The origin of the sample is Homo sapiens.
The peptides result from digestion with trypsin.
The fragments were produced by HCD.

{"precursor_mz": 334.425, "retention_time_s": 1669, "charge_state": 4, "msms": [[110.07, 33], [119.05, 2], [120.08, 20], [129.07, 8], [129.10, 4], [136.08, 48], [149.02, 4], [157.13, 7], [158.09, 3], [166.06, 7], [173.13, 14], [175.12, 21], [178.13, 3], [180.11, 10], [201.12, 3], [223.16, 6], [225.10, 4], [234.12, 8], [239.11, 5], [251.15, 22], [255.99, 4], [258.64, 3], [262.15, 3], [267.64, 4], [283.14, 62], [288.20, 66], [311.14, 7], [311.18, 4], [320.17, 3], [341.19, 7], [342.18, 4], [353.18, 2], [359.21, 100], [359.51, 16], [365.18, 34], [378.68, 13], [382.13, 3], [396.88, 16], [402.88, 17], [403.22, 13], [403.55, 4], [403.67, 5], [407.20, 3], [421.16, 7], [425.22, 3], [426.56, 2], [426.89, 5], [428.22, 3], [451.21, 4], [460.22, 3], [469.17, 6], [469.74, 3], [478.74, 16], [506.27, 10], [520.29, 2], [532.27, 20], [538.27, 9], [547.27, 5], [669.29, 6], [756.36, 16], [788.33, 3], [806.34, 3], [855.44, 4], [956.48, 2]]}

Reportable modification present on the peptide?
No, none.

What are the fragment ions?
imm(H) at 110.07, b2 at 129.07, y1-NH3 at 158.09, y1 at 175.12, y2 at 288.20, y11(4+) at 320.17, y9(3+) at 365.18, y6(2+) at 378.68, int. HED at 382.13, y10(3+) at 402.88, int. HTVS at 425.22, y11(3+) at 426.56, y7(2+) at 428.22, int. SHED at 469.17, y8-H2O(2+) at 469.74, y8(2+) at 478.74, y4 at 532.27, y9-H2O(2+) at 538.27, y9(2+) at 547.27, y6 at 756.36, y8 at 956.48

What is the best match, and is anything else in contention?
1. GALHTVSHEDIR (almost certain, 99%)